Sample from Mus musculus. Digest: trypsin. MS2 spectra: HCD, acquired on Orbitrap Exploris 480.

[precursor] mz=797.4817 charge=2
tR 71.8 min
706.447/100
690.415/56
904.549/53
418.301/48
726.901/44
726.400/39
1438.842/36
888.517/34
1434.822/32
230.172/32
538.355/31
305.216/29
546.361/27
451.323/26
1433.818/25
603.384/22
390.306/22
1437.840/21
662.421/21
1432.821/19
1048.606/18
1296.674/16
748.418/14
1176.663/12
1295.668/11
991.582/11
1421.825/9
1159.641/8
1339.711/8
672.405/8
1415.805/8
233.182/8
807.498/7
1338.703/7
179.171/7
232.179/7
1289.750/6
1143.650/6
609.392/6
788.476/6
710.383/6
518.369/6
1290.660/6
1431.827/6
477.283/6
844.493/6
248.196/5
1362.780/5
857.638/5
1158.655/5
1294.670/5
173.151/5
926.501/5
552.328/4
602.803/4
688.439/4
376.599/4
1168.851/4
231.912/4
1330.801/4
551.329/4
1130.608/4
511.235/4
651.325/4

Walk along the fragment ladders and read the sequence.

The precursor appears at m/z 797.4817 with charge 2+; its neutral mass is 1592.949 Da.

y fragments, read from the C-terminus, starting with one water and one proton (19.018):
y1 451.323: +432.305 = K(+304.21)
y2 538.355: +87.032 = S
y3 609.392: +71.037 = A
y4 706.447: +97.055 = P
y5 807.498: +101.051 = T
y6 904.549: +97.051 = P
y7 991.582: +87.033 = S
y8 1048.606: +57.024 = G
y9 1176.663: +128.057 = Q
Step from the last y ion to MH+: 417.29 = L/I with the terminal +304.21

b ladder from the N-terminus, baseline proton = 1.007:
b1 418.301: +417.294 = L/I with the terminal +304.21
b2 546.361: +128.060 = Q
b3 603.384: +57.023 = G
b4 690.415: +87.031 = S
b6 888.517: +198.102 = possibly P + T
b 1143.650: +255.133 = an unresolved gap
Interval from the last b ion to the full peptide (MH+ less H2O): 432.30 = K(+304.21)

The match is [+304.2071]-IQGSPTPASK[+304.2071] (calculated mass 1592.938 Da). Caveat: nothing in these steps tells L from I.

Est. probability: 99%
Peak annotations: 451.323 y_1, 538.355 y_2, 609.392 y_3, 706.447 y_4, 807.498 y_5, 904.549 y_6, 991.582 y_7, 1048.606 y_8, 1176.663 y_9, 418.301 b_1, 546.361 b_2, 603.384 b_3, 690.415 b_4, 888.517 b_6, 1143.650 b_9, 688.439 y_4-18, 1158.655 y_9-18, 1159.641 y_9-17, 672.405 b_4-18, 390.306 a_1, 518.369 a_2, 662.421 a_4, 788.476 precursor-18(2+), 305.216 tag ion